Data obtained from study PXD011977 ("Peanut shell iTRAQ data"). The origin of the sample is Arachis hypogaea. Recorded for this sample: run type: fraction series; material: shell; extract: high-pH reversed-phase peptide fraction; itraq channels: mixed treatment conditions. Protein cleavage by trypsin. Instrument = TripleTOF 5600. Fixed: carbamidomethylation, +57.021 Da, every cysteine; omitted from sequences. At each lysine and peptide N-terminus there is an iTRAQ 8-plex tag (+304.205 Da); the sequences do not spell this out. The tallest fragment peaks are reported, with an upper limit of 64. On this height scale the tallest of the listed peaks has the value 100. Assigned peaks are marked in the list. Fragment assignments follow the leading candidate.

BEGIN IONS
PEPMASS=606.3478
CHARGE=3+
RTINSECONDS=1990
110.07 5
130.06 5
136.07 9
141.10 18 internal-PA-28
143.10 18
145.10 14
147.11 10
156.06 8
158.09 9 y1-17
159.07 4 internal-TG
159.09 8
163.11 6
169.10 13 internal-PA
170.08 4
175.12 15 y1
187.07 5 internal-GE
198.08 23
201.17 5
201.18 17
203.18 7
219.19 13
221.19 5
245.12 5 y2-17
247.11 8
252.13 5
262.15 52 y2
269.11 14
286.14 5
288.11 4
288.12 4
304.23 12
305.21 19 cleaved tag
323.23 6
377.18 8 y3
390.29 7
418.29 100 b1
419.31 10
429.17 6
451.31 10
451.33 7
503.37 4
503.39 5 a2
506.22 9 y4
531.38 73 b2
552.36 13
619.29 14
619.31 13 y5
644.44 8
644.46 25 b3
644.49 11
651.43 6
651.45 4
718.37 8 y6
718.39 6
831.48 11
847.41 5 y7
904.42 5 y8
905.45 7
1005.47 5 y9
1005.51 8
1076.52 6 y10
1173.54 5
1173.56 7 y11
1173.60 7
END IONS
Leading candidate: LIIPATGEVLEDSR - high, 99%
Chemical formula: C73[13C]7H137N20[15N]O26; Calculated mass: 1816.0249 Da; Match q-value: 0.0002; Protein match: Ubiquitin-like domain-containing protein (Ahy_A03g013107, A0A445DUP2); Position in protein: 44-57; Organism: Arachis hypogaea; Observed mass: 1816.022 Da